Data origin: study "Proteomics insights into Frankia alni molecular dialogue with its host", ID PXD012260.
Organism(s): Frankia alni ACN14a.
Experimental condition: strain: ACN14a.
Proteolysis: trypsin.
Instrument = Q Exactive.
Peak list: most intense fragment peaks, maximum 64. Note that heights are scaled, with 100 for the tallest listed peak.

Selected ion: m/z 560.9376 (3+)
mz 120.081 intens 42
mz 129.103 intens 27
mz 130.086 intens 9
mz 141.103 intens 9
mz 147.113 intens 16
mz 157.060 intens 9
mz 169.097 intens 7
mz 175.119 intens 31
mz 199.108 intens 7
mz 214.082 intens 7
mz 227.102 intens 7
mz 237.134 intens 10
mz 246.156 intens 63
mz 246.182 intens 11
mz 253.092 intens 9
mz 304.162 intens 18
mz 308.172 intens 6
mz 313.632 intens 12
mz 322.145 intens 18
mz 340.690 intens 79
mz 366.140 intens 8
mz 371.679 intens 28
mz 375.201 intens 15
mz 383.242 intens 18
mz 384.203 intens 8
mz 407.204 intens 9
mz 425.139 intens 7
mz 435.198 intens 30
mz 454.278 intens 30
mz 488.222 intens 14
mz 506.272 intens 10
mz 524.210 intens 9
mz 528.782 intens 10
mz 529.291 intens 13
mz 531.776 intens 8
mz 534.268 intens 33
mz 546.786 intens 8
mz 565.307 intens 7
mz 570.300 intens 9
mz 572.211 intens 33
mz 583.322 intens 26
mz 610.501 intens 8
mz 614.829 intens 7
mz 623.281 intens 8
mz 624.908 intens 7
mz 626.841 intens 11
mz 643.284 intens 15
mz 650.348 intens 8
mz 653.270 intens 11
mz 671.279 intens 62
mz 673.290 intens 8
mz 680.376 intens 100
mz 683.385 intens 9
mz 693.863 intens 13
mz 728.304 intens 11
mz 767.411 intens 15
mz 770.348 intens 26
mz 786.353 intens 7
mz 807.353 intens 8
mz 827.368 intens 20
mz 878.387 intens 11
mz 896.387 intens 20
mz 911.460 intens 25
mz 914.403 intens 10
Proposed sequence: FGDHDVVGSSPEAHVK
Confidence in the match: 0.99
Lower-ranked matches: none in contention
Modifications: none
Mass error: +0.4 ppm
Explained intensity: 65%
Bonds covered: 11 of 15
Organism: Frankia alni
Measured neutral mass: 1679.791 Da
Order not shown by the fragments: F1-D5
Interpreted peaks:
- y6, 680.376
- y6²⁺, 340.690
- b6, 671.279
- imm F, 120.081
- int PEAHV, 534.268
- b5, 572.211
- y4, 454.278
- int PEAH, 435.198
- y1-H2O, 129.103
- b7, 770.348
- y5, 583.322
- y9, 911.460
- b8, 827.368
- b9-H2O, 896.387
- y3, 383.242
- y1, 147.113
- a6, 643.284
- y7, 767.411
- y7-H2O²⁺, 375.201
- y2, 246.182
- b6-H2O, 653.270
- int HV, 237.134
- b9, 914.403
- y1-NH3, 130.086
- int DH, 253.092
- y7²⁺, 384.203
- y11-NH3²⁺, 546.786
- y5-H2O, 565.307
- int GDHD, 425.139
- int PE, 227.102
- int PE-CO, 199.108
- int AHV, 308.172